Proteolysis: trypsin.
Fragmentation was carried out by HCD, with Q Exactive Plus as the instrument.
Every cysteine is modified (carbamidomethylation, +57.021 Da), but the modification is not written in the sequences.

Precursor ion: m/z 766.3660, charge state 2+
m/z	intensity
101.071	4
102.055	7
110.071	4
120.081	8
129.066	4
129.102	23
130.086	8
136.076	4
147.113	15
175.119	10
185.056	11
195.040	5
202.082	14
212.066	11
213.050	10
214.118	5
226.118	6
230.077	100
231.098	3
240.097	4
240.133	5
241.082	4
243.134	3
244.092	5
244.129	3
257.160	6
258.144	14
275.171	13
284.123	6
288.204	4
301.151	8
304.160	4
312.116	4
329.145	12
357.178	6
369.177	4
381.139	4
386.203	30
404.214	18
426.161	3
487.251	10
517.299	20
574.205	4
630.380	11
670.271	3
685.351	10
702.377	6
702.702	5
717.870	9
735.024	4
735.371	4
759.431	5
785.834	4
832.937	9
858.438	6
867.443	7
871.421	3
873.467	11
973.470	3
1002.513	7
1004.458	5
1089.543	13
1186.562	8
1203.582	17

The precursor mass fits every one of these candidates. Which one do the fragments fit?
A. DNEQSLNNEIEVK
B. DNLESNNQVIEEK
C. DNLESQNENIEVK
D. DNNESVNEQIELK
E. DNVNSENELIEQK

Select E (DNVNSENELIEQK).

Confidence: 0.99
Ions assigned: 147.113 (y1), 275.171 (y2), 404.214 (y3), 517.299 (y4), 630.380 (y5), 759.431 (y6), 873.467 (y7), 1002.513 (y8), 1089.543 (y9), 1203.582 (y10), 230.077 (b2), 329.145 (b3), 129.102 (y1-H2O), 130.086 (y1-NH3), 257.160 (y2-H2O), 258.144 (y2-NH3), 386.203 (y3-H2O), 1186.562 (y10-NH3), 212.066 (b2-H2O), 213.050 (b2-NH3), 312.116 (b3-NH3), 426.161 (b4-NH3), 202.082 (a2), 301.151 (a3), 214.118 (internal NV), 243.134 (internal EL), 244.092 (internal EN), 357.178 (internal NEL), 101.071 (Imm-Q), 102.055 (Imm-E)